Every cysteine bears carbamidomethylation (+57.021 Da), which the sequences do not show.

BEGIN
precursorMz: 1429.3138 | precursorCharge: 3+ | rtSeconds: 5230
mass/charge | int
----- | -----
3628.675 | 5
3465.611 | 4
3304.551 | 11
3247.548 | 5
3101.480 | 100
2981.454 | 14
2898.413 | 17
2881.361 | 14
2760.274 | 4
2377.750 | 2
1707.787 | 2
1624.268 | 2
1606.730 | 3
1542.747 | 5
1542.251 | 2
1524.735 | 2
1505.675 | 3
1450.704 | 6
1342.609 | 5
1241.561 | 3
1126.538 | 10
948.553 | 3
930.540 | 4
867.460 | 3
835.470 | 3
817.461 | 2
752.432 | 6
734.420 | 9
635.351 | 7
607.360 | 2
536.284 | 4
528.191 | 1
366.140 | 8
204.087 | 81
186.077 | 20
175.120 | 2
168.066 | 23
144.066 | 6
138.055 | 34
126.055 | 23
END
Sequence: IIDGHVVTINETTYTDGSDDYSTLIR plus an N-glycan near 1388 Da; its composition is open
Assignment confidence: fairly high
Observed mass: 4284.920 Da
Peak assignments:
HexNAc fragment: 138.055
HexNAc fragment: 144.066
HexNAc-2H2O: 168.066
y_1+: 175.120
HexNAc-H2O: 186.077
HexNAc: 204.087
HexHexNAc: 366.140
Hex2HexNAc: 528.191
b_5+: 536.284
a_6+: 607.360
b_6+: 635.351
b_7+: 734.420
y_6+: 752.432
b_8-H2O+: 817.461
b_8+: 835.470
y_7+: 867.460
b_9-H2O+: 930.540
b_9+: 948.553
y_10+: 1126.538
y_11+: 1241.561
y_12+: 1342.609
y_13+: 1505.675
y_14+: 1606.730
Y1+Fuc++: 1624.268
y_15+: 1707.787
Y0+: 2898.413
Y1+: 3101.480
Y1+Fuc+: 3247.548
Y2+: 3304.551
Y4+: 3628.675

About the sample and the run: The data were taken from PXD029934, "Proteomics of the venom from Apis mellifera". This one is from Apis mellifera. Sample details: material: crude venom. Digestion enzyme: trypsin. What were the spectra measured on? Q Exactive HF-X.